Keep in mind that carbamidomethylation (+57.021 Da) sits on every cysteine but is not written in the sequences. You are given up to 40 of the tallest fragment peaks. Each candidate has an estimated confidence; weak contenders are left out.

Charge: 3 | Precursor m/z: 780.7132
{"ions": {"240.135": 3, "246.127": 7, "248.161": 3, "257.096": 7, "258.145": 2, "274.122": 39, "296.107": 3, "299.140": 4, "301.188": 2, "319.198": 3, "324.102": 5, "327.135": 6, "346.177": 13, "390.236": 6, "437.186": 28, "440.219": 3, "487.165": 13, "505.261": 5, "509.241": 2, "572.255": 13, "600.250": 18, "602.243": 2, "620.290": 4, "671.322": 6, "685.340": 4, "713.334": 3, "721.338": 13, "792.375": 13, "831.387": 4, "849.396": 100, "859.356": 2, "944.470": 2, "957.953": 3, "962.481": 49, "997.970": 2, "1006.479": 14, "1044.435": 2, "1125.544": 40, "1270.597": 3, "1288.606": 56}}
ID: LSGAPPGQVQFTLNASSEDHER
Certainty: 60%
Other contenders: nothing close
Peak identities:
859.356,y7
1044.435,y9
957.953,y17(2+)
1006.479,y18(2+)
258.145,b3
997.970,y18-NH3(2+)
240.135,b3-H2O
Likely interfering peptide: LCYYIGATDDAATK [z=2] - y2 248.161, b2 274.122, y3 319.198, y4 390.236, b3 437.186, y5 505.261, b4 600.250, y6 620.290, b5 713.334, y7 721.338, y8 792.375, y9 849.396, y10 962.481, y11 1125.544, y12 1288.606

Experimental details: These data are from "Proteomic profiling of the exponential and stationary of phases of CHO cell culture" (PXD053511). The sample derives from Cricetulus griseus. The sample: strain: CHO-K1GS (non-antibody producing); material: cell pellet; medium: CD FortiCHO with 4 mM L-glutamine; treatment: cycloheximide before harvest; dose: 100 µg/ml for 5 min; time: 96 h (exponential phase). The protease here was trypsin. Peptides were fragmented with HCD and the spectra were recorded on Orbitrap Eclipse.